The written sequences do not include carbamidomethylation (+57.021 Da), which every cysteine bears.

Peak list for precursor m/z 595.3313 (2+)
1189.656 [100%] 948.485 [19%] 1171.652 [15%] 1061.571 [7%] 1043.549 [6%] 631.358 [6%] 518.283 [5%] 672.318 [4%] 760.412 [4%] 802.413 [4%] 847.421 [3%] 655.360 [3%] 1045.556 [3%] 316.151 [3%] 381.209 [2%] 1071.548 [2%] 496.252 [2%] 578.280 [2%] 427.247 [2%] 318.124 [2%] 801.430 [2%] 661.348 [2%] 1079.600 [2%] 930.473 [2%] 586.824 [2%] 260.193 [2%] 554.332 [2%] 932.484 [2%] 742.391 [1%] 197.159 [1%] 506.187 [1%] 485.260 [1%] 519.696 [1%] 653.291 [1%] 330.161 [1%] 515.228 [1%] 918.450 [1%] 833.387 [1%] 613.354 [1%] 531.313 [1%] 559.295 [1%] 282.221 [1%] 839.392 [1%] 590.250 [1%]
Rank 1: KLTSELEELK 99%
Modified residues: none
Chemical formula: C52H92N12O19
Monoisotopic mass: 1188.6602 Da
Explained intensity: 73%
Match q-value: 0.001
Protein match: Uncharacterized protein (PDIGIT_LOCUS7175, A0A9W4UFV2)
Precursor neutral mass: 1188.648 Da
Stretches of unproven order: none
Fragment matches: 260.193 (y2+), 518.283 (y4+), 631.358 (y5+), 760.412 (y6+), 847.421 (y7+), 948.485 (y8+), 1061.571 (y9+), 559.295 (b5+), 801.430 (b7+), 930.473 (b8+), 1043.549 (b9+), 613.354 (y5-H2O+), 742.391 (y6-H2O+), 655.360 (b6-NH3+), 531.313 (a5+), 586.824 (precursor-NH3++), 1189.656 (precursor+), 485.260 (int LEEL)

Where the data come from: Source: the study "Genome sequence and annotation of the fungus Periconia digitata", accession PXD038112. Sample: Periconia digitata. Sample conditions: strain: Y3 (CNCM I-4278); material: mycelium. The proteins had been digested by trypsin. The mass spectrometer used for acquisition was timsTOF Pro.